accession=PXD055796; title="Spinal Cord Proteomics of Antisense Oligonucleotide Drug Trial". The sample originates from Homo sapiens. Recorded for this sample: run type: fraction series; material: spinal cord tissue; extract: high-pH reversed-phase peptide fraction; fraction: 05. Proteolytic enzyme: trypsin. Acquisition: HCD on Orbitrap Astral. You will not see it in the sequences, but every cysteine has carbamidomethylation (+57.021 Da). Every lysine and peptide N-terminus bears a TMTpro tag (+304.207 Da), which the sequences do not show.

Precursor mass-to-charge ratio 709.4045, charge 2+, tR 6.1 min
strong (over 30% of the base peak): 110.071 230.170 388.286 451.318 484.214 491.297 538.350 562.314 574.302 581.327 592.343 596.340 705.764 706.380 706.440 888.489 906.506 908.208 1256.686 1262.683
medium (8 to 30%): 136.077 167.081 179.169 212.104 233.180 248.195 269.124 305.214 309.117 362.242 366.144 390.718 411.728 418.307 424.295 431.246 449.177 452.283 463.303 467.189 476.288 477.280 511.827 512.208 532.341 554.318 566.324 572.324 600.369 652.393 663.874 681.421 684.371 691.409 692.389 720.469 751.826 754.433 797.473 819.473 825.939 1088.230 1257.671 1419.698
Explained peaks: 451.318 -> y1 +K, 538.350 -> y2 +S, 706.440 -> y4 +PA, 452.283 -> b1 +F, 581.327 -> b2 +E, 819.473 -> y5-H2O, 684.371 -> a3, 305.214 -> cleaved tag
ID: FEMPASK
Conf.: 95%
Not ruled out: -
Modifications: only the fixed ones
Calculated monoisotopic mass: 1416.7932 Da
Mass error: +0.9 ppm
Protein match: Microsomal triglyceride transfer protein large subunit (MTTP, P55157)
Order taken from the database: P4-A5